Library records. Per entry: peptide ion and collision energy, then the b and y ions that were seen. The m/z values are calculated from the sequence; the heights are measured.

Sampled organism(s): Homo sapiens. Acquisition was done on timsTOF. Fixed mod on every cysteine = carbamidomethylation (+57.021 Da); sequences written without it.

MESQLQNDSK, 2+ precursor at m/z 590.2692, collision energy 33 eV
add_peak(234.145, 31) (y2) / add_peak(261.090, 79) (b2)
add_peak(349.172, 84) (y3) / add_peak(463.215, 71) (y4)
add_peak(591.273, 100) (y5) / add_peak(704.357, 100) (y6)
add_peak(831.367, 74) (b7) / add_peak(832.416, 40) (y7)
add_peak(919.448, 84) (y8) / add_peak(1048.491, 34) (y9)

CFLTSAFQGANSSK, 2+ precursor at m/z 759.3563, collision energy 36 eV
add_peak(308.106, 41) (b2) / add_peak(321.177, 90) (y3)
add_peak(421.190, 55) (b3) / add_peak(435.220, 42) (y4)
add_peak(506.257, 60) (y5) / add_peak(522.238, 28) (b4)
add_peak(563.278, 25) (y6) / add_peak(609.270, 67) (b5)
add_peak(680.307, 52) (b6) / add_peak(691.337, 90) (y7)
add_peak(827.376, 23) (b7) / add_peak(838.405, 68) (y8)
add_peak(909.442, 57) (y9) / add_peak(996.474, 100) (y10)
add_peak(1097.522, 71) (y11) / add_peak(1210.606, 38) (y12)
add_peak(1357.675, 61) (y13)

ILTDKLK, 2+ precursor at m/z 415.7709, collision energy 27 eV
add_peak(260.197, 4) (y2) / add_peak(388.292, 5) (y3)
add_peak(503.319, 11) (y4) / add_peak(571.345, 8) (b5)
add_peak(604.366, 100) (y5) / add_peak(684.429, 9) (b6)
add_peak(717.451, 27) (y6)

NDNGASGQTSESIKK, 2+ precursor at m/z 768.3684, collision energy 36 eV
add_peak(472.179, 53) (b5) / add_peak(475.324, 50) (y4)
add_peak(604.366, 65) (y5) / add_peak(691.398, 100) (y6)
add_peak(744.291, 87) (b8) / add_peak(792.446, 69) (y7)
add_peak(920.505, 56) (y8) / add_peak(977.526, 46) (y9)
add_peak(1064.558, 81) (y10) / add_peak(1192.617, 58) (y12)

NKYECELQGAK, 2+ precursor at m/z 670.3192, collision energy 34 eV
add_peak(406.208, 33) (b3) / add_peak(516.314, 70) (y5)
add_peak(695.282, 51) (b5) / add_peak(805.387, 90) (y7)
add_peak(934.430, 100) (y8) / add_peak(1097.493, 33) (y9)

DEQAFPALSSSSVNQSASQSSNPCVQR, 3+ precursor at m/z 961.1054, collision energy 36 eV
add_peak(444.173, 42) (b4) / add_peak(591.241, 54) (b5)
add_peak(659.329, 50) (y5) / add_peak(860.404, 41) (y7)
add_peak(872.415, 45) (b8) / add_peak(947.436, 54) (y8)
add_peak(959.447, 43) (b9) / add_peak(1075.495, 47) (y9)
add_peak(1146.038, 100) (y22++) / add_peak(1319.611, 34) (b13)

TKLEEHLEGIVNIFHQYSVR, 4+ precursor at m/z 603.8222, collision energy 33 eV
add_peak(230.150, 43) (b2) / add_peak(343.234, 54) (b3)
add_peak(361.219, 50) (y3) / add_peak(369.693, 50) (b6++)
add_peak(395.204, 59) (y6++) / add_peak(426.235, 47) (b7++)
add_peak(468.738, 60) (y7++) / add_peak(472.277, 51) (b4)
add_peak(490.756, 64) (b8++) / add_peak(519.267, 42) (b9++)
add_peak(524.283, 61) (y4) / add_peak(525.280, 28) (y8++)
add_peak(575.809, 37) (b10++) / add_peak(582.301, 34) (y9++)
add_peak(601.319, 39) (b5) / add_peak(631.836, 25) (y10++)
add_peak(652.341, 100) (y5) / add_peak(682.364, 16) (b12++)
add_peak(716.888, 27) (y12++) / add_peak(738.378, 40) (b6)
add_peak(781.410, 53) (y13++) / add_peak(789.400, 78) (y6)
add_peak(837.952, 18) (y14++) / add_peak(851.462, 30) (b7)
add_peak(936.469, 46) (y7) / add_peak(1049.553, 19) (y8)
add_peak(1150.610, 22) (b10) / add_peak(1163.596, 13) (y9)
add_peak(1249.679, 24) (b11) / add_peak(1262.664, 35) (y10)

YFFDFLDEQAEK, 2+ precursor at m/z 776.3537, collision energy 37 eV
add_peak(276.155, 7) (y2) / add_peak(311.139, 45) (b2)
add_peak(347.193, 17) (y3) / add_peak(458.207, 30) (b3)
add_peak(475.251, 27) (y4) / add_peak(573.234, 29) (b4)
add_peak(604.294, 41) (y5) / add_peak(719.321, 92) (y6)
add_peak(720.303, 7) (b5) / add_peak(832.405, 72) (y7)
add_peak(833.387, 27) (b6) / add_peak(979.473, 44) (y8)
add_peak(1094.500, 100) (y9) / add_peak(1241.568, 62) (y10)
add_peak(1276.552, 13) (b10) / add_peak(1388.637, 9) (y11)
add_peak(1405.595, 18) (b11)